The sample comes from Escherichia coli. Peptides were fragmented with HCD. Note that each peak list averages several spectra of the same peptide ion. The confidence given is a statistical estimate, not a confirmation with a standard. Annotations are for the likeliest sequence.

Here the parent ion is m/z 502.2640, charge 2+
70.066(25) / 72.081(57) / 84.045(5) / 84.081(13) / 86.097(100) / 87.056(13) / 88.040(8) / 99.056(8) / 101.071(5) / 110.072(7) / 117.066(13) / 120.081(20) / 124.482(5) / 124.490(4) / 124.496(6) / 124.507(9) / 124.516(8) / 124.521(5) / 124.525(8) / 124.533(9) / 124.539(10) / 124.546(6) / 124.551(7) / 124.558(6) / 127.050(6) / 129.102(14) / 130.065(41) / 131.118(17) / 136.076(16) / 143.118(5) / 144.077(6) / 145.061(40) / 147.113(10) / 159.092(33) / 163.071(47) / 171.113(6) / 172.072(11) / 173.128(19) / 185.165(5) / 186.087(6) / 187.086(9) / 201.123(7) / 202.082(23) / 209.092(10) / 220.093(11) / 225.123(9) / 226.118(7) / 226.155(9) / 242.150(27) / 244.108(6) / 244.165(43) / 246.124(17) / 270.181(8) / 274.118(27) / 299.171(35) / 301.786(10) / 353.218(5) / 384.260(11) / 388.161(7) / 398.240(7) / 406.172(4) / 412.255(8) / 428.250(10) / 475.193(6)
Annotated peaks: 72.081 [immonium V] | 84.045 [immonium Q-17] | 86.097 [immonium L/I] | 101.071 [immonium Q] | 143.118 [GI-28 internal] | 145.061 [y2-18] | 159.092 [immonium W] | 163.071 [y2] | 171.113 [GI internal] | 186.087 [QG internal] | 202.082 [y3-18] | 220.093 [y3] | 225.123 [b2-17] | 242.150 [b2] | 244.108 [WG internal] | 246.124 [SW-28 internal] | 270.181 [GIV internal] | 274.118 [SW internal] | 299.171 [b3] | 384.260 [a4] | 388.161 [y4-18] | 398.240 [QGIV internal] | 406.172 [y4] | 412.255 [b4] | 475.193 [y5-18]
First choice: LQGIVSWGSG (confident)
Modified residues: none; Intensity explained: 53%